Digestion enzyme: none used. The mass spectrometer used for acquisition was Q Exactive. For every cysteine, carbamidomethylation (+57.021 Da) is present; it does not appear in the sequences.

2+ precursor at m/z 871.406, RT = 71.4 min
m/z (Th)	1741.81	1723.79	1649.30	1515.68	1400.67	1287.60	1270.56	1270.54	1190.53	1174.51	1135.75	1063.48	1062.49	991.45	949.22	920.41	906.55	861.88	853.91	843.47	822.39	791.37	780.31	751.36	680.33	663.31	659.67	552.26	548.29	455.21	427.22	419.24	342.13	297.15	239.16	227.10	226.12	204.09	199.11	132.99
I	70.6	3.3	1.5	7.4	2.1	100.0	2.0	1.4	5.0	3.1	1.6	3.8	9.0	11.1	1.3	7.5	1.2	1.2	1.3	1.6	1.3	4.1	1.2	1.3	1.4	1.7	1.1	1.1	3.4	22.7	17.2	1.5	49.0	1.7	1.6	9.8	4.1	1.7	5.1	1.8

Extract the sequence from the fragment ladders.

Taking the precursor at m/z 871.406 with its charge of 2+, we get a neutral mass of 1740.797 Da.

y series, C-terminal end first, starting from the mass of water plus a proton (19.018):
y? 419.24: +400.22 = a stretch of undetermined residues
y? 548.29: +129.05 = E
y? 663.31: +115.02 = D
y? 791.37: +128.06 = Q
y? 920.41: +129.04 = E
y? 991.45: +71.04 = A
y? 1062.49: +71.04 = A
y? 1190.53: +128.04 = Q
y? 1287.60: +97.07 = P
y? 1400.67: +113.07 = L/I
Whole peptide (MH+) minus the last y ion: 341.13 = a stretch of undetermined residues

Take a proton (1.007) as the start and read the b series from the N-terminus:
b2 227.10: +226.09 = a gap that may be E + P (this step gives no order)
b3 342.13: +115.03 = D
b4 455.21: +113.08 = L/I
b5 552.26: +97.05 = P
b6 680.33: +128.07 = Q
b7 751.36: +71.03 = A
b8 822.39: +71.03 = A

These steps get as far as (226.09 Da)DLPQAAEQDE(400.22 Da), leaving the gaps open. L = Leu or Ile.

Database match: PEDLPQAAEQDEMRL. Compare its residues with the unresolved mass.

Gap 226.09 -> PE (226.095)
Gap 400.22 -> MRL (400.226)
Peptide mass: 1740.799 Da (calculated).

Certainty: 0.99
Peak labels:
  419.24 y3
  548.29 y4
  663.31 y5
  791.37 y6
  920.41 y7
  991.45 y8
  1062.49 y9
  1190.53 y10
  1287.60 y11
  1400.67 y12
  227.10 b2
  342.13 b3
  455.21 b4
  552.26 b5
  680.33 b6
  751.36 b7
  822.39 b8
  1270.56 y11-NH3
  199.11 a2
  427.22 a4
  1741.81 precursor
  226.12 PQ internal
  297.15 PQA internal